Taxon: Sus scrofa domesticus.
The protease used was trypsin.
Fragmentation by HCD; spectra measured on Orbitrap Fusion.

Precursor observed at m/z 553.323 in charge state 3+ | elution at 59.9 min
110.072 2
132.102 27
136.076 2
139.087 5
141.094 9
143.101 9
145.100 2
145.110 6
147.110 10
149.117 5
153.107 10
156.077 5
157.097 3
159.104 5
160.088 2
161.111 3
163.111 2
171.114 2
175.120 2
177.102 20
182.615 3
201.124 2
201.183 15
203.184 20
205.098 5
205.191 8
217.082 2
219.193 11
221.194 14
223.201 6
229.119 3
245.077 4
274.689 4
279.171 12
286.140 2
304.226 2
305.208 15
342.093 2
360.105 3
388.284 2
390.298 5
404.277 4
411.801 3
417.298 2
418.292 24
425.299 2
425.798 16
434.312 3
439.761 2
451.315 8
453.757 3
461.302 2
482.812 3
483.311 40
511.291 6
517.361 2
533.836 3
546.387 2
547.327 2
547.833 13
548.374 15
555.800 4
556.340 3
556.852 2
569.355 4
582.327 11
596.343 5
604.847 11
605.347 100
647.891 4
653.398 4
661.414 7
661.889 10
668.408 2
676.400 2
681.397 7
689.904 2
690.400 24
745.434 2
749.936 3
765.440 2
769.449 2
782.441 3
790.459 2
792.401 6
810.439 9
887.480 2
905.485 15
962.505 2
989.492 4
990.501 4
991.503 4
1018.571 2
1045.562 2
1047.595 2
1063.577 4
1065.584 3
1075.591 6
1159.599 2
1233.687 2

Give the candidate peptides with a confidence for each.
* (+304.21)-LK(+304.21)DEDLGFL (firm, 99%)

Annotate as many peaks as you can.
132.102: y1, 171.114: LG internal, 177.102: GF-CO internal, 201.124: DL-CO internal, 205.098: GF internal, 217.082: DE-CO internal, 229.119: DL internal, 245.077: DE internal, 279.171: y2, 286.140: DLG internal, 305.208: intact tag, 390.298: a1, 418.292: b1, 425.798: b2++, 483.311: b3++, 547.327: parent-H2O+++, 547.833: b4++, 596.343: b5-H2O++, 605.347: b5++, 661.889: b6++, 681.397: b7-H2O++, 690.400: b7++, 792.401: K(+304.21)DED internal

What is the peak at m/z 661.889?
m/z 661.889 is due to b6++, that is, the first 6 residues (LKDEDL), charge 2+.

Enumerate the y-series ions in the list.
y1 and y2.

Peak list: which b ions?
b1, b2, b3, b4, b5, b6 and b7.

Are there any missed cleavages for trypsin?
Number missed: 1, directly after K2.